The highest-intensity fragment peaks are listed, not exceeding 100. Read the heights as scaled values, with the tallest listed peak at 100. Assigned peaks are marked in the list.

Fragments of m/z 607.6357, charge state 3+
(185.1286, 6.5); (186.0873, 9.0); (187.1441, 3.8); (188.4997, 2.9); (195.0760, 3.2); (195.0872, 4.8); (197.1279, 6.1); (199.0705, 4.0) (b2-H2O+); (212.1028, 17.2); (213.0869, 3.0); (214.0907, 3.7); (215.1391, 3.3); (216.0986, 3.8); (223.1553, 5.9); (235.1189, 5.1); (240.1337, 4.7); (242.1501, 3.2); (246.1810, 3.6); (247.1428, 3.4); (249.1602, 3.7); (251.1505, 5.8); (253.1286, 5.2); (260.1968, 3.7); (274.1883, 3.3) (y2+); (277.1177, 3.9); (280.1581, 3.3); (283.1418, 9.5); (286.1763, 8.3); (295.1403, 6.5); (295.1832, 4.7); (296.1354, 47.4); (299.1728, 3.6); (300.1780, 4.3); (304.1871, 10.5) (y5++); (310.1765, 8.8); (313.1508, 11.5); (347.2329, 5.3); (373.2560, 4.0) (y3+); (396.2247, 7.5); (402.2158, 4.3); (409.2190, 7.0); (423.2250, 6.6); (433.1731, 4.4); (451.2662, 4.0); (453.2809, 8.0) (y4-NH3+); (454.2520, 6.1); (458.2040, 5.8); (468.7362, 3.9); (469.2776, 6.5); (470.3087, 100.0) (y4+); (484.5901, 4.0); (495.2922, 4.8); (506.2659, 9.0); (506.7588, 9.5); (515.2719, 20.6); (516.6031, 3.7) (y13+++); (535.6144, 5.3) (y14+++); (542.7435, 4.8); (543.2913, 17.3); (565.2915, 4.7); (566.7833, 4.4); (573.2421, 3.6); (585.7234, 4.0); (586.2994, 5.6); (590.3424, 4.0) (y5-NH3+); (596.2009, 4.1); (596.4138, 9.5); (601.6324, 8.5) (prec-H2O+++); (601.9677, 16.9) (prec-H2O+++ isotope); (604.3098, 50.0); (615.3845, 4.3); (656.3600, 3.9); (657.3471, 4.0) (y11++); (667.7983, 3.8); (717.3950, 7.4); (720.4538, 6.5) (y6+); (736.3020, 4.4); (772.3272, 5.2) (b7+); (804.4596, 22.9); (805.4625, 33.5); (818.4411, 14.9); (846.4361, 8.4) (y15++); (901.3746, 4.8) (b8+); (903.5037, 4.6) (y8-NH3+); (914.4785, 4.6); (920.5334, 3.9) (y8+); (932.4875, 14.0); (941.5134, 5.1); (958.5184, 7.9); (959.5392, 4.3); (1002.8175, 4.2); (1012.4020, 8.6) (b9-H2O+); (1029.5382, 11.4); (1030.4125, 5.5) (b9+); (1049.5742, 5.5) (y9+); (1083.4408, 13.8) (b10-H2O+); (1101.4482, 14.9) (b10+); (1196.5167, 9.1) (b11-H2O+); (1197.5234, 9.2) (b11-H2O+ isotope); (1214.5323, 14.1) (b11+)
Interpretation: ESGPHTYEEALHPVVR - confident
Molecular formula: C80H121N23O26
Calculated mass: 1819.8853 Da
Precursor mass error: -0.0 ppm
Intensity explained: 33%
Bond coverage: 12 of 15
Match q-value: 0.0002
Protein: Sulfite reductase, dissimilatory-type, beta subunit (dsrB-1, Q8KE39)
Location: 12-27
Peptide ends: one end was not made by the enzyme

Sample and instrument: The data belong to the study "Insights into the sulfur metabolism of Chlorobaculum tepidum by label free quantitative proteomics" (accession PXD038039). Species sampled: Chlorobaculum tepidum TLS. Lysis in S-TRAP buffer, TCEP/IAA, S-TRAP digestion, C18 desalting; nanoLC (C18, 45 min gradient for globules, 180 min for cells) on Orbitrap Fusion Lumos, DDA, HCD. Sample details: material: whole cell lysate; time: 40 hours post incubation. The enzyme used for digestion was trypsin. Fragmentation was carried out by HCD.